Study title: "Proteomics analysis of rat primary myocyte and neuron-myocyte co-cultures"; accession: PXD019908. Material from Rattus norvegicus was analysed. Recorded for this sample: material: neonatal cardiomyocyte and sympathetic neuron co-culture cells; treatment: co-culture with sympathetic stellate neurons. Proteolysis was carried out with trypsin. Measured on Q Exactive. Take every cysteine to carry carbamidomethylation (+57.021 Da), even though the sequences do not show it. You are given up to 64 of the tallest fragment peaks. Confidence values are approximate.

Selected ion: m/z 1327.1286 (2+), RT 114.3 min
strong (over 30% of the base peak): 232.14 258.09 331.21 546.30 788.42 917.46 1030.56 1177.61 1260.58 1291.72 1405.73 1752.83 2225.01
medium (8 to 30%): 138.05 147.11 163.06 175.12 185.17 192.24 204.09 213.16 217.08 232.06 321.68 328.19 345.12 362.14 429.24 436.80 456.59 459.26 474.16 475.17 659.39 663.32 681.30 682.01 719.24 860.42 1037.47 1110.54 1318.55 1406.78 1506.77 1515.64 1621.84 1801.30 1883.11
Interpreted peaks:
* 175.12 = y(1)
* 232.14 = y(2)
* 331.21 = y(3)
* 459.26 = y(4)
* 546.30 = y(5)
* 659.39 = y(6)
* 788.42 = y(7)
* 917.46 = y(8)
* 1030.56 = y(9)
* 1177.61 = y(10)
* 1405.73 = y(12)
* 1506.77 = y(13)
* 2225.01 = y(19)
* 213.16 = b(2)
* 328.19 = b(3)
* 429.24 = b(4)
* 185.17 = a(2)
* 217.08 = int(DT)
* 258.09 = int(PC)
* 345.12 = int(PCS)
* 474.16 = int(DTPC)
What it could be:
#1 IVDTPCSEMNTDIFLEEISQVGR (0.99)
Modified residues: only the fixed ones
Chemical formula: C112H181N29O41S2
Precursor mass error: +0.6 ppm
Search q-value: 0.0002
Precursor neutral mass: 2652.243 Da
Stretches of unproven order: I1-V2, P5-N10, D12-I13